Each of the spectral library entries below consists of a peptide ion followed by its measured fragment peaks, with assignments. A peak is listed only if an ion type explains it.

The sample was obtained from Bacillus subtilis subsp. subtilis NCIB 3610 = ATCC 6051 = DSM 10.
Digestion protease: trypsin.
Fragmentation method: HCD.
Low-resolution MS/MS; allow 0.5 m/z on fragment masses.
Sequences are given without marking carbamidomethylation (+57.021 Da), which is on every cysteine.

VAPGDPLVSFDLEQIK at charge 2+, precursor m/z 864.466
240.00 15 a3
260.17 23 y2
388.14 23 y3
490.22 16 y8²⁺
517.36 20 y4
630.20 27 y5
644.93 21 y11²⁺
745.23 19 y6
779.49 100 y14²⁺
979.41 80 y8
980.38 21 y8 13C
1078.50 36 y9
How sure: confident, 99%

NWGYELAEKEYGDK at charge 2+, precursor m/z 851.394
273.10 100 a2
284.11 28 b2-NH3
301.10 47 b2
319.09 21 y3
358.20 47 b3
482.08 23 y4
493.08 18 a4
611.19 17 y5
739.35 20 y6
868.44 17 y7
939.32 24 y8
1052.37 19 y9
1181.56 16 y10
How sure: confident, 99%

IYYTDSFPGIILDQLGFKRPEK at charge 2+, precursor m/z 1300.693
249.12 31 a2
277.09 33 b2
373.18 24 y3
440.07 13 b3
529.20 34 y4
530.29 7 y4 13C
656.18 26 b5
725.29 8 b6-H2O
743.37 7 b6
856.07 100 y15²⁺
861.37 39 y7
872.28 9 b7-H2O
890.37 22 b7
929.41 15 y16²⁺
973.05 60 y17²⁺
1030.58 9 y18²⁺
1080.97 16 y19²⁺
1102.55 61 y9
1103.45 27 y9 13C
1162.84 30 y20²⁺ or b20²⁺
How sure: confident, 99%

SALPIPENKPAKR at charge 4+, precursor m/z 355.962
236.21 9 y4²⁺
254.12 18 b3-H2O
272.10 25 b3
285.12 9 y2-H2O
286.08 12 y2-NH3
300.22 5 y5²⁺
314.08 25 y8³⁺
351.11 6 b4-H2O
369.18 24 b4
370.23 6 b4 13C
374.30 9 y3
470.30 88 y8²⁺
471.23 100 y4
472.34 22 y4 13C
599.29 11 y5
713.34 30 y6
714.38 10 y6 13C
842.38 15 y7
843.41 5 y7 13C
How sure: confident, 99%